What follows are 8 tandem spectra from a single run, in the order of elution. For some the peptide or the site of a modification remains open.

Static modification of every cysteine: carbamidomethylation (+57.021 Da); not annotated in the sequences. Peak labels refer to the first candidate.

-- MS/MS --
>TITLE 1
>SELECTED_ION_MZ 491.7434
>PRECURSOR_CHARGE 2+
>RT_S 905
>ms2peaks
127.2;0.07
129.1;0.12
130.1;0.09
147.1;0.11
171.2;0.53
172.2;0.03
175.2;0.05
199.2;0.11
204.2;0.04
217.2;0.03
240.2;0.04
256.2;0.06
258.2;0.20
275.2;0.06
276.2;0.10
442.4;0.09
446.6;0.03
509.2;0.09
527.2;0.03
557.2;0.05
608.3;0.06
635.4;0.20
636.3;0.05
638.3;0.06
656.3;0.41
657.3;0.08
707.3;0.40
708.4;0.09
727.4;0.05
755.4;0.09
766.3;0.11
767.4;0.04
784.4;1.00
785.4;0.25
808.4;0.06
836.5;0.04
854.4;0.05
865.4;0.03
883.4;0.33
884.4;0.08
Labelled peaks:
129.1	y1-H2O
147.1	y1
171.2	a2
199.2	b2
256.2	b3
258.2	y2-H2O
276.2	y2
442.4	y9^2
557.2	y5
638.3	y6-H2O
656.3	y6
657.3	y6 M+1
707.3	b8
708.4	b8 M+1
727.4	y7
766.3	y8-H2O
784.4	y8
785.4	y8 M+1
808.4	a9
836.5	b9
865.4	y9-H2O
883.4	y9
884.4	y9 M+1
Top hit: VVGAVGSDEK and a sodium ion in place of a proton (+21.982 Da), position not fixed by the fragments
P(correct): 0.90
Also possible: none
Protein's organism: Homo sapiens

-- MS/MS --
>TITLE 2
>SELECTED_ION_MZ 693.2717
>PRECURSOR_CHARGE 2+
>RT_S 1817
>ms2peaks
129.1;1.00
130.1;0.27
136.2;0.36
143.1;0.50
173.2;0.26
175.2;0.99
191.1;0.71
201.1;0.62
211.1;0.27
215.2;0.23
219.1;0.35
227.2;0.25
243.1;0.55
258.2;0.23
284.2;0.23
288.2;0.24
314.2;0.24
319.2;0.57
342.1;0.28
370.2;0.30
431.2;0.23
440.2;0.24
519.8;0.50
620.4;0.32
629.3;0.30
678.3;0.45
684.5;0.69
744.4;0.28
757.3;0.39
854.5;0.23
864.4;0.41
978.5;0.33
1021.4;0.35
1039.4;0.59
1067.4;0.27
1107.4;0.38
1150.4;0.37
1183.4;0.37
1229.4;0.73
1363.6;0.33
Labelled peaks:
136.2	imm Y
175.2	y1
191.1	a2
201.1	b2-H2O
215.2	y2-NH3
219.1	b2
319.2	y3
342.1	a3
370.2	b3
431.2	y4-NH3
629.3	b5-H2O
684.5	precursor-H2O^2
1067.4	b8
Top hit: SMENYYQESGR plus a sodium ion in place of a proton (+21.982 Da), site not determined
P(correct): 0.90
Also possible: none
Protein's organism: Homo sapiens

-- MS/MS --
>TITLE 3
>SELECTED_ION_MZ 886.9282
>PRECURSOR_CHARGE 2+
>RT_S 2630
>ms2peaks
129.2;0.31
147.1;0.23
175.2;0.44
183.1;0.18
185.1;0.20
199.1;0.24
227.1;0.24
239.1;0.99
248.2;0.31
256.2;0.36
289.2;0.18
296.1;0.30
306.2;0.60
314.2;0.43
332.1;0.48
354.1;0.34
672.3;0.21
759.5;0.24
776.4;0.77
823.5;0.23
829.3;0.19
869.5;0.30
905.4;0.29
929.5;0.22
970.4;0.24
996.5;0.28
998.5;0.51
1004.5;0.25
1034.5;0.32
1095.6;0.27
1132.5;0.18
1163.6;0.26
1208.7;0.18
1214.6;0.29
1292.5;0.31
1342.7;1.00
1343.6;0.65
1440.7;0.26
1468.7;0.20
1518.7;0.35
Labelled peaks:
129.2	y1-H2O
147.1	y1
199.1	b2-H2O
248.2	y2
314.2	b3-H2O
332.1	b3
672.3	y11^2
1004.5	y8
1132.5	y9
1342.7	y11
1343.6	y11 M+1
Top hit: ESDVPLKTEEFEVTK + a sodium ion in place of a proton (+21.982 Da) (site open)
P(correct): 0.40
Also possible: none

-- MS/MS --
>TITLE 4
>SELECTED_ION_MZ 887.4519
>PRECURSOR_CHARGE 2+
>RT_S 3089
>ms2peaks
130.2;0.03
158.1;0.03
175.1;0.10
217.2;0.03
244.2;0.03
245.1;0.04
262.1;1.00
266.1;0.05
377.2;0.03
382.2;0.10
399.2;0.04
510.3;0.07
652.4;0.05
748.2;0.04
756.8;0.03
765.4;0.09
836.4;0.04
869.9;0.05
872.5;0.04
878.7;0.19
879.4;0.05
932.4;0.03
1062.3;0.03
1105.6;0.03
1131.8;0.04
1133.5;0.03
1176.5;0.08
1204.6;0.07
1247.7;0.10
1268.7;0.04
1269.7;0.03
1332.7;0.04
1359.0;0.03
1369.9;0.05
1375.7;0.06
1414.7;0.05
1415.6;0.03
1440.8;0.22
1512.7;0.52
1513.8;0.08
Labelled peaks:
158.1	y1-NH3
175.1	y1
217.2	a2
244.2	y2-H2O
262.1	y2
382.2	b3
399.2	y3
510.3	b4
652.4	b6
765.4	b7
878.7	precursor-H2O^2
879.4	y8-NH3
1105.6	y10-NH3
1176.5	y11-NH3
1247.7	b12
1375.7	b13
1512.7	b14
1513.8	b14 M+1
Top hit: LMHQAALLGQALQDSR, carrying a sodium ion in place of a proton (+21.982 Da) at an undetermined site
P(correct): 0.90
Also possible: none
Protein's organism: Homo sapiens

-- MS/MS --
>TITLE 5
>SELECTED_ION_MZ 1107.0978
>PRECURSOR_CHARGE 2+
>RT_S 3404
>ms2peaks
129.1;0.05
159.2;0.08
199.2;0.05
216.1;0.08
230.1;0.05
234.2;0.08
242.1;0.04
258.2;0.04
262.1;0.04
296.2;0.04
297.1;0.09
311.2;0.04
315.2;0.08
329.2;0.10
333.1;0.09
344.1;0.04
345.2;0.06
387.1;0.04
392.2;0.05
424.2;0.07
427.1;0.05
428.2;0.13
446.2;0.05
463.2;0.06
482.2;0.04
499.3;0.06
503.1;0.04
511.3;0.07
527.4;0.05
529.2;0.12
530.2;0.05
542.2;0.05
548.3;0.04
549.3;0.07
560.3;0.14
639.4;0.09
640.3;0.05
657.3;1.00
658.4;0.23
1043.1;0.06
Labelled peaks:
129.1	y1-H2O
159.2	a2
216.1	y2-H2O
234.2	y2
297.1	b3-H2O
315.2	b3
344.1	y3-H2O
345.2	y3-NH3
428.2	b4
446.2	y4-NH3
463.2	y4
499.3	a5
527.4	b5
542.2	y5-H2O
560.3	y5
639.4	y6-H2O
657.3	y6
658.4	y6 M+1
Top hit: VSQLVAQQVTQQFVPPTQSK
P(correct): 0.90
Also possible: none
Molecular formula: C98H161N27O31; Precursor mass error: -1.9 ppm; Backbone bonds with an ion: 7 of 19; Protein's organism: Homo sapiens; Cleavage: one end was not made by the enzyme; Order not shown by the fragments: V1-Q3, A6-V14, T17-Q18, S19-K20

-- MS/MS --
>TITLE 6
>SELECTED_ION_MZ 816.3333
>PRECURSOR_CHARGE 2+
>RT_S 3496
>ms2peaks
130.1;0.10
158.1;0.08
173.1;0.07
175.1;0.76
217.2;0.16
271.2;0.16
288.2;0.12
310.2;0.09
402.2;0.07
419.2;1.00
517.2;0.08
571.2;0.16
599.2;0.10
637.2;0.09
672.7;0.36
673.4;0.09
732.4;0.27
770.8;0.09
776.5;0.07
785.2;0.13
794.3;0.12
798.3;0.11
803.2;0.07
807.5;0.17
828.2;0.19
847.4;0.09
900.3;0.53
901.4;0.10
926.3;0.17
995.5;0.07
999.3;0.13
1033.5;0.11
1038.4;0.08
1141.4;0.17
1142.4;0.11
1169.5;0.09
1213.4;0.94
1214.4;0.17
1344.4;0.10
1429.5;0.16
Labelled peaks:
158.1	y1-NH3
173.1	b2
175.1	y1
271.2	y2-NH3
288.2	y2
310.2	b3
402.2	y3-NH3
419.2	y3
517.2	y4-NH3 or y9^2
571.2	a5
599.2	b5
732.4	y6
785.2	b7
807.5	precursor-H2O^2
847.4	y7
900.3	b8
901.4	b8 M+1
999.3	b9
1033.5	y9
1213.4	b11
1214.4	b11 M+1
1344.4	b12
Top hit: ATDCEGEDVVDMLR and a sodium ion in place of a proton (+21.982 Da), position not fixed by the fragments
P(correct): 0.90
Also possible: none
Protein's organism: Homo sapiens

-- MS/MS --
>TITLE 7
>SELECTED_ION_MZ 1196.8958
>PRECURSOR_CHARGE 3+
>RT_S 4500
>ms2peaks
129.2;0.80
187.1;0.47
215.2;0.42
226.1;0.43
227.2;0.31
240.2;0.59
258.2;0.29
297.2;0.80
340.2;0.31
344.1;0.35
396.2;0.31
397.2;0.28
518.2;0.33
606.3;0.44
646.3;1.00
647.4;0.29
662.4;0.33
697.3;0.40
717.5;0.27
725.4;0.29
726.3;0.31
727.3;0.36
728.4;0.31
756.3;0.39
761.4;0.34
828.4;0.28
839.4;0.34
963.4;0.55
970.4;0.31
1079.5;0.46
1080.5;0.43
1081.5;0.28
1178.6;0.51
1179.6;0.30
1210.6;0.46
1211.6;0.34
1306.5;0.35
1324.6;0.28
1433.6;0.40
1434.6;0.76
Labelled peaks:
187.1	a2
215.2	b2
258.2	y2-H2O
606.3	b10^2
646.3	y5
647.4	y5 M+1
717.5	y13^2
726.3	b6
761.4	y6
839.4	b7
963.4	y8
1178.6	y10
1179.6	y10 M+1
1324.6	b11
1433.6	y13
Top hit: DVMQN[+0.9840]HLLQMLCLVAMEKPASTNSDDVRDEK
P(correct): 0.70
Also possible: DVMQ[+0.9840]NHLLQMLCLVAMEKPASTNSDDVRDEK [0.15]
Too few site-determining ions to place the modification firmly.
Protein's organism: Homo sapiens

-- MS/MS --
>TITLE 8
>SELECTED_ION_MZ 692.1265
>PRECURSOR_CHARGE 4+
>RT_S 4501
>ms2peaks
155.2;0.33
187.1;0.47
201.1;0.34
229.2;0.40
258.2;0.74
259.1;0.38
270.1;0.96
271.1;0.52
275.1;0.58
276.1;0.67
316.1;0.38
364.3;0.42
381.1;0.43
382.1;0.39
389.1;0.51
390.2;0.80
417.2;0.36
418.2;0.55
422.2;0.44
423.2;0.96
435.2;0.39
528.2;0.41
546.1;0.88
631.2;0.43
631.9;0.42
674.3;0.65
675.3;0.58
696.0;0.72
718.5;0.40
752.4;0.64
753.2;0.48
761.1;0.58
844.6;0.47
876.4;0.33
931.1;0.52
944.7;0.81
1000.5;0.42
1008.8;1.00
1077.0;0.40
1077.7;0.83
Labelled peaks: nothing assigned
Top hit: no reliable match

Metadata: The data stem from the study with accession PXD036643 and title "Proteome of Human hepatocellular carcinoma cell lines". Species: Homo sapiens. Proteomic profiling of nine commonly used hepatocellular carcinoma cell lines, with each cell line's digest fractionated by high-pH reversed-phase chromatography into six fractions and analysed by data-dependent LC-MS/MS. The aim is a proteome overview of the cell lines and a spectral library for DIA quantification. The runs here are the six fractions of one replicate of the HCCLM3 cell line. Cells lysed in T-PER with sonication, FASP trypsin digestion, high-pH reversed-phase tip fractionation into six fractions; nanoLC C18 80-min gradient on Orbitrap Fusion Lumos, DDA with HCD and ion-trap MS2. Experimental condition: run type: fraction series; strain: HCCLM3; material: cultured cells; health: hepatocellular carcinoma; medium: DMEM with 10% fetal bovine serum; extract: whole-cell lysate tryptic peptides, high-pH reversed-phase fractionated; fraction: 1. The proteins underwent trypsin digestion. The spectra were recorded with HCD fragmentation. Fragment m/z values are accurate only to about 0.5.